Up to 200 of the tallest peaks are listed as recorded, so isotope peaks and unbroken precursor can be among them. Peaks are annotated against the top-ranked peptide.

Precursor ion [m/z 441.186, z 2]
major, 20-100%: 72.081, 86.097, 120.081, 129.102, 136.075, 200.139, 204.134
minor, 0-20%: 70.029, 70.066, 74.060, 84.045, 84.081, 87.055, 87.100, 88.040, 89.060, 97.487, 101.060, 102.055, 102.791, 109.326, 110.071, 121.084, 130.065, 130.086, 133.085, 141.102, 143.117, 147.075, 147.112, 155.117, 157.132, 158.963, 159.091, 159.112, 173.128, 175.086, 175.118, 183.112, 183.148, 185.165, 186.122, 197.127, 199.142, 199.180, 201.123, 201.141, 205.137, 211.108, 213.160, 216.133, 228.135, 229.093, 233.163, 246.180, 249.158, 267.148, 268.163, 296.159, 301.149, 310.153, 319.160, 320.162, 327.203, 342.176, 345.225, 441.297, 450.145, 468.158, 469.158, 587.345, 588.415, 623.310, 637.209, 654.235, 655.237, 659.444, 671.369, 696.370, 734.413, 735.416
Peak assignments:
- 147.11: y1
- 204.13: y2
- 319.16: y3
- 468.16: y4
- 654.24: y5
- 228.14: b2
- 129.10: y1-H2O
- 130.09: y1-NH3
- 186.12: y2-H2O
- 301.15: y3-H2O
- 450.15: y4-H2O
- 637.21: y5-NH3
- 211.11: b2-NH3
- 87.06: a1
- 200.14: a2
- 84.08: immonium K-NH3
- 86.10: immonium L/I
- 159.09: immonium W
- 87.10: immonium L/I M+1
- 201.14: a2 M+1
- 205.14: y2 M+1
- 320.16: y3 M+1
- 469.16: y4 M+1
- 655.24: y5 M+1
Peptide candidates:
#1 NLWC[Methylthio]N[Deamidated]GK: 99%
Modified residues: methylthio (MMTS) blocking on C4 and deamidation on N5; Intensity explained: 48%; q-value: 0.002; From protein: Uncharacterized protein YMR160W (YMR160W, Q03823); Residues: 497-503; Taxon: Saccharomyces cerevisiae

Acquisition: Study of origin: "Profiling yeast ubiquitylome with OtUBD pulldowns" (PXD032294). Sample: Saccharomyces cerevisiae. Recorded for this sample: material: whole cell lysate, affinity pulldown eluate; medium: YPD; time: mid-exponential phase. Proteins were digested with trypsin. Which instrument? Q Exactive.